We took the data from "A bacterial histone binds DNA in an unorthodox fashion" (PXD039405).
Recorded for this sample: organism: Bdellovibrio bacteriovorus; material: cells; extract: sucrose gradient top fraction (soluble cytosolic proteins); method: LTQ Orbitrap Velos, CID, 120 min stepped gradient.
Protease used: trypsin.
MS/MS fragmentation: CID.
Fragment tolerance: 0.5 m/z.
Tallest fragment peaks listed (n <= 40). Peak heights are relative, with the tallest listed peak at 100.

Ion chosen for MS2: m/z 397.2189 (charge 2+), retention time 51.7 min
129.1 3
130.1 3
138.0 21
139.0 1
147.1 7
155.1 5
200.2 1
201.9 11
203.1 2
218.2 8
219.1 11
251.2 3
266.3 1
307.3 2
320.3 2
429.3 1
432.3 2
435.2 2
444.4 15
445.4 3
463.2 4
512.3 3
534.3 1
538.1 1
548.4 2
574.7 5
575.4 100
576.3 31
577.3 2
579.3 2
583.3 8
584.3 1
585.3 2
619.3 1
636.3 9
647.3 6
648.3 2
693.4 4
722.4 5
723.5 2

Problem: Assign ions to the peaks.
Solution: 129.1 [y1-H2O] | 130.1 [y1-NH3] | 147.1 [y1] | 218.2 [y2] | 219.1 [b2] | 444.4 [y4] | 445.4 [y4 13C] | 463.2 [b4] | 575.4 [y5] | 647.3 [b6] | 648.3 [b6 13C] | 722.4 [y6] | 723.5 [y6 13C]

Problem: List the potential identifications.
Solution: AM[Oxidation]MLLAK (99%)